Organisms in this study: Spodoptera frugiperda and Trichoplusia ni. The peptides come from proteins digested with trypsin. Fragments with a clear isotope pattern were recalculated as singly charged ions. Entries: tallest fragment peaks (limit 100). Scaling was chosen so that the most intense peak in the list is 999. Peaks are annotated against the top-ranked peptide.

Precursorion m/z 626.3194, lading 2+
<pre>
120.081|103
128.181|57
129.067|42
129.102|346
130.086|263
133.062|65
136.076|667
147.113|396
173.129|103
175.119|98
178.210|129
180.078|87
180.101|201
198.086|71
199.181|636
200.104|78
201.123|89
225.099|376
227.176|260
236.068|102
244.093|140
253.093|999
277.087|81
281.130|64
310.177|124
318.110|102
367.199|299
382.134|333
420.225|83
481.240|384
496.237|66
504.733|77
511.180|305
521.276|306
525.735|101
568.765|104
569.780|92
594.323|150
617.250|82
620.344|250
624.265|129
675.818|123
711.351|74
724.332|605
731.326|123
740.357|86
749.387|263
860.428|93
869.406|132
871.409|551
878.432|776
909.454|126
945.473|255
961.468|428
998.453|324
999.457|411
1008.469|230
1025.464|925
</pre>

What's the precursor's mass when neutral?
Evaluating 2 × (m/z − 1.00728) gives 1250.624 Da.

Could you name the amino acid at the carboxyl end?
Lysine, K.

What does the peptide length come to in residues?
Residues: 10.

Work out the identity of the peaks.
m/z 129.102: y1-H2O+
m/z 130.086: y1-NH3+
m/z 147.113: y1+
m/z 199.181: a2+
m/z 227.176: b2+
m/z 420.225: y3+
m/z 521.276: y4+
m/z 569.780: y9++
m/z 594.323: p-CH4SO++
m/z 620.344: y5+
m/z 749.387: y6+
m/z 878.432: y7+
m/z 961.468: y8-CH4SO+
m/z 1025.464: y8+

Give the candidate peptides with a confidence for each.
LLM[Oxidation]EEVTC[Carbamidomethyl]LK [99%]

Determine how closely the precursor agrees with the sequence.
Theoretical m/z = 626.3198, thus error = -0.6 ppm.

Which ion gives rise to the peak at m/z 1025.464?
The peak at m/z 1025.464 is assigned to y8+, which represents the last 8 residues (MEEVTCLK), charge 1+.

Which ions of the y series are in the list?
y1, y3, y4, y5, y6, y7, y8 and y9.

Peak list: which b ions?
b2.